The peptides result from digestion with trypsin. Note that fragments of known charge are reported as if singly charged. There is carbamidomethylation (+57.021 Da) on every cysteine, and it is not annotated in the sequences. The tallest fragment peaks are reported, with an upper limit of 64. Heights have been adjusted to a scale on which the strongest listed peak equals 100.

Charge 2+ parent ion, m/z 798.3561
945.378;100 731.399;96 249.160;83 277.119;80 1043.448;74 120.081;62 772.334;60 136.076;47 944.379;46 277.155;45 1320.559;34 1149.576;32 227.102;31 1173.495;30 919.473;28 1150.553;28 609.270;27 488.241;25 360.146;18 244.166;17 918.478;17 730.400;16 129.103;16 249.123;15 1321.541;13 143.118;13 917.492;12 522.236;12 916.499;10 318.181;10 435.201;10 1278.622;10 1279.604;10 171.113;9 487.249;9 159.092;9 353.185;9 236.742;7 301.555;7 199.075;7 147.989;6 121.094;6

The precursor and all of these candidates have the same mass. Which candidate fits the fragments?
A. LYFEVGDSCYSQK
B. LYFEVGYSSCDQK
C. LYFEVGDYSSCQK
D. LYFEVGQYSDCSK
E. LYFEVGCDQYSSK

C.

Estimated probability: 0.99
Assignments:
ion	m/z
a2	249.160
y9	1043.448
Imm-F	120.081
y6	772.334
Imm-Y	136.076
y8	944.379
b2	277.155
y5	609.270
y1-H2O	129.103
b11	1321.541
y4	522.236
y3	435.201